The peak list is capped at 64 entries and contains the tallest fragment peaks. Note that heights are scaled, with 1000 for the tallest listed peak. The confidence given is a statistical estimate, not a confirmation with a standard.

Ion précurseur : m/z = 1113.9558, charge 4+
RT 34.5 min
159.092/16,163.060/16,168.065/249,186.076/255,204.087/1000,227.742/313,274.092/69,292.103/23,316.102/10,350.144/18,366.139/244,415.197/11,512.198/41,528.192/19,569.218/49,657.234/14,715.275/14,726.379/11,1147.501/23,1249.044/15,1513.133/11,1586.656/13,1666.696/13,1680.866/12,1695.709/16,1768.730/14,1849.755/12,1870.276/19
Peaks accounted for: no ion series assigned
Best match: unassigned
Observed mass: 4451.794 Da

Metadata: The sample was digested using trypsin. Fragmentation technique: HCD.